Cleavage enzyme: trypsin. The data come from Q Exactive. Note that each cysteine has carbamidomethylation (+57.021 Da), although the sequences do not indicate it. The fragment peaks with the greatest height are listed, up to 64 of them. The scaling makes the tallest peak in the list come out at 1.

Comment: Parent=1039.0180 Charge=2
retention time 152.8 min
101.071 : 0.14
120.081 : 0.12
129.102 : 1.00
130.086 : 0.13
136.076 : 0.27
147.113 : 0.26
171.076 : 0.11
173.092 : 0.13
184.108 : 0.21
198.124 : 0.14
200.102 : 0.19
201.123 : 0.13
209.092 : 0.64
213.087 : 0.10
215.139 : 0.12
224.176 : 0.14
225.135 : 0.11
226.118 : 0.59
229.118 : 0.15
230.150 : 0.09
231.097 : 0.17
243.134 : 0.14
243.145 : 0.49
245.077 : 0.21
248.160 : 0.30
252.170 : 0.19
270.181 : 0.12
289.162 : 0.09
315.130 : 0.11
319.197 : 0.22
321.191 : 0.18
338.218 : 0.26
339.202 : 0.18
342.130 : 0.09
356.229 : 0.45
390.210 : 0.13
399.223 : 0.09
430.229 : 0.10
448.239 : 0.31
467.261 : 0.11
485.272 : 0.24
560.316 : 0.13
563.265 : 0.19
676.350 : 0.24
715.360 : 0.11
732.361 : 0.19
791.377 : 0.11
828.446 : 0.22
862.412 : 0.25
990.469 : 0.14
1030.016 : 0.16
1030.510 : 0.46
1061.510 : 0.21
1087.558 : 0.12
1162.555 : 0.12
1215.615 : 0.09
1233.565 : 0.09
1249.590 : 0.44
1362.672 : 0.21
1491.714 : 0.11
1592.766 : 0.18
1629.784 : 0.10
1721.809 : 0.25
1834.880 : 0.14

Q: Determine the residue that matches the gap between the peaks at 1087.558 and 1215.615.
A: The step is 128.057; glutamine (Q) has residue mass 128.059 and matches it.

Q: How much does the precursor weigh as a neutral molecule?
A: That works out to 2076.021 Da: (m/z − 1.00728) × 2.

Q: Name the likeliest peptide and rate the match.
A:
1. NKLETELSTAQADLDEATK	99%

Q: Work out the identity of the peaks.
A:
- 129.102: y1-H2O
- 226.118: b2-NH3
- 243.145: b2
- 1030.510: precursor-NH3++
- 356.229: b3
- 1249.590: y12
- 448.239: y4
- 248.160: y2
- 338.218: b3-H2O
- 147.113: y1
- 862.412: y8
- 1721.809: y16
- 485.272: b4
- 676.350: y6
- 828.446: b7
- 319.197: y3
- 1362.672: y13
- 245.077: int(DE)
- 1061.510: y10
- 563.265: y5
- 200.102: int(AQ)
- 1592.766: y15
- 339.202: b3-NH3
- 231.097: int(ET)
- 1030.016: precursor-H2O++
- 229.118: int(DL)
- 1834.880: y17
- 990.469: y9
- 101.071: immonium Q
- 243.134: int(LE)
- 201.123: int(LS)
- 130.086: y1-NH3
- 173.092: int(TA)
- 1162.555: y11
- 1087.558: b10
- 215.139: int(LE-CO)
- 1491.714: y14
- 791.377: y7
- 315.130: int(QAD)
- 715.360: b6
- 225.135: b2-H2O
- 467.261: b4-H2O
- 213.087: int(ET-H2O)
- 1629.784: b15
- 430.229: y4-H2O
- 230.150: y2-H2O
- 1215.615: b11

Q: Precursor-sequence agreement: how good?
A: theoretical_mz=1039.0184; error=-0.4 ppm.